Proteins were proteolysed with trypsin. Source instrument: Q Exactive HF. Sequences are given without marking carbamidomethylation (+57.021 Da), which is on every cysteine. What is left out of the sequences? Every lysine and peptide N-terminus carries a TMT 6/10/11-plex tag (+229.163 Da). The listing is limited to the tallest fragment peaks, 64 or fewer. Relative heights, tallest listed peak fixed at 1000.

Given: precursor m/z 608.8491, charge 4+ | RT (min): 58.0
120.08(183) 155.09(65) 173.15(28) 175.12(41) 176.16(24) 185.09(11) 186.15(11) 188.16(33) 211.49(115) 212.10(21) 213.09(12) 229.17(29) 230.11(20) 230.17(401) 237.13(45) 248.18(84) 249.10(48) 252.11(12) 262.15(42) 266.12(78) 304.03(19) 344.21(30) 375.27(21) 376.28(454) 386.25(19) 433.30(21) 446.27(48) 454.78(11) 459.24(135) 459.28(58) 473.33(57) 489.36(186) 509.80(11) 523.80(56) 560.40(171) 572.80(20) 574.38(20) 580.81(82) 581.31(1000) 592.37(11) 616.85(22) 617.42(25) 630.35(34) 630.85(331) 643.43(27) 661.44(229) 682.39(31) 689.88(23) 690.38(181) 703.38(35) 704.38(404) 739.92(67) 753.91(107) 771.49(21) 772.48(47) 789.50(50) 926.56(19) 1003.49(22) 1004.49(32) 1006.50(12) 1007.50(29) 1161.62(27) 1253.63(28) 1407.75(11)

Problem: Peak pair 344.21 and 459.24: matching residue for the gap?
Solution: Spacing 115.03 -> aspartate (D), residue mass 115.03.

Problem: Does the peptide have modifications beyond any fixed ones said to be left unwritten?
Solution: No, none to report.

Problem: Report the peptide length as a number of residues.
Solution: Its length is 15 residues.

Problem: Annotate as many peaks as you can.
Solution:
imm. F: 120.08
internal QT-H2O: 212.10
internal QT: 230.11
whole tag: 230.17
internal VH: 237.13
internal HQ: 266.12
b1: 344.21
y1: 376.28
y5-H2O++: 386.25
y6-H2O++: 454.78
b2: 459.24
b4++: 459.28
y2: 489.36
b5++: 523.80
y3: 560.40
b6-NH3++: 572.80
b6++: 581.31
b7++: 630.85
y4-H2O: 643.43
y4: 661.44
internal DTKE: 703.38
b8++: 704.38
b9++: 753.91
y5-H2O: 771.49
y5-NH3: 772.48
y5: 789.50
y6: 926.56
b6: 1161.62
b8: 1407.75

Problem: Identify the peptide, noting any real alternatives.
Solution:
1. NDTKEDVFVHQTAIK (99%)